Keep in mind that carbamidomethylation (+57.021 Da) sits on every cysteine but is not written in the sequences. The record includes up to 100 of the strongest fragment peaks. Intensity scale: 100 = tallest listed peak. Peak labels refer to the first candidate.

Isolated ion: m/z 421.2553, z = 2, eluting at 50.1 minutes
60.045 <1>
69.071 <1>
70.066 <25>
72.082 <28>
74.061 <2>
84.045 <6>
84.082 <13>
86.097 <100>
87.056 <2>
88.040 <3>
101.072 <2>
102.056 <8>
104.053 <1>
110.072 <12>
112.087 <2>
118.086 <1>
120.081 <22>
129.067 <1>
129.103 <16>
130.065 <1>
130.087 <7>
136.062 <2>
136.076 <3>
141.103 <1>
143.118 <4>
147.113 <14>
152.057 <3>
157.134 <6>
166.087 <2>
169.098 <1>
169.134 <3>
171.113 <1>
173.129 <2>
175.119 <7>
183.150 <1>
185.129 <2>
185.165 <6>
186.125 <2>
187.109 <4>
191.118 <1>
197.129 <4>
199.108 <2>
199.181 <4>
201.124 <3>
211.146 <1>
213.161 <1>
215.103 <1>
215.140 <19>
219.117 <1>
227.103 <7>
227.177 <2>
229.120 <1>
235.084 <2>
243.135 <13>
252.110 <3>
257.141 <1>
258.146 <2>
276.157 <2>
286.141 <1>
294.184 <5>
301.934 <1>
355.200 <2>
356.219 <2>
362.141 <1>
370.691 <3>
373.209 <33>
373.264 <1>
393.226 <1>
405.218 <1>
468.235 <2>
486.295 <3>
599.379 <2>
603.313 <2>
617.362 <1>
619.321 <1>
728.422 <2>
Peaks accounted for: 70.07: immonium P | 84.05: immonium E-H2O | 84.08: immonium K-NH3 | 86.10: immonium L/I | 102.06: immonium E | 129.10: y1-H2O | 130.09: y1-NH3 | 147.11: y1 | 183.15: int. IP-CO | 211.15: int. IP | 215.14: a2 | 243.14: b2 | 258.15: y2-H2O | 276.16: y2 | 356.22: b3 | 486.30: y4 | 599.38: y5 | 728.42: y6
Leading candidate: IEIPLEK (confidence 25%); else LELLPEK (confidence 15%); else LELLEPK (confidence 15%)
Precursor neutral mass: 840.496 Da

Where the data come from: The material is from Homo sapiens. Sample conditions: treatment: vehicle (DMSO); time: 7 h; method: label-free. Enzyme: trypsin. How were the ions fragmented? By HCD.